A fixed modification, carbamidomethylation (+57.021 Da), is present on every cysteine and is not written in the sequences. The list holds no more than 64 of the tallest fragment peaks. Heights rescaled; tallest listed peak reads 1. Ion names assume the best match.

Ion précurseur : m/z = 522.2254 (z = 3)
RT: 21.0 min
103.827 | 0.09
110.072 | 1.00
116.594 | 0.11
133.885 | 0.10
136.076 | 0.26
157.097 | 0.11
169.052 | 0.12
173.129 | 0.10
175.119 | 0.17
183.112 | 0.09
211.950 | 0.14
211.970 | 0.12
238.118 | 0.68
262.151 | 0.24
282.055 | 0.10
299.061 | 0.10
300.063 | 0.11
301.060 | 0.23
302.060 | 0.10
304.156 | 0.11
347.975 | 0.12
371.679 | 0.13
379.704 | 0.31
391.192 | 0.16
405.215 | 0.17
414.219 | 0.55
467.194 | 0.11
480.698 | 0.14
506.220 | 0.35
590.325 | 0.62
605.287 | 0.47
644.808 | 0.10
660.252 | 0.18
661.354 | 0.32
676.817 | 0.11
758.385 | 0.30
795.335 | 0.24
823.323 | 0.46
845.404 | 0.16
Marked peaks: 175.119 y1 +R, 262.151 y2 +S, 391.192 y3 +E, 506.220 y4 +D, 605.287 y5 +V, 371.679 y6++ +H, 660.252 b6, 823.323 b7 +Y, 480.698 b8++ +H, 110.072 immonium H, 136.076 immonium Y
Proposed peptides:
#1 N[+0.9840]RDEGSYHVDESR | 0.95
Modifications: deamidation on N1 | Molecular formula: C62H93N21O27 | Calculated monoisotopic mass: 1563.6550 Da | Precursor error: -0.4 ppm | Intensity explained: 39% | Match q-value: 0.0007 | Measured neutral mass: 1563.654 Da | Order taken from the database: N1-S6

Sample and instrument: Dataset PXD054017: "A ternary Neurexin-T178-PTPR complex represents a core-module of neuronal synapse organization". The study's record names Mus musculus and Rattus norvegicus. Proteins were subjected to digestion with trypsin.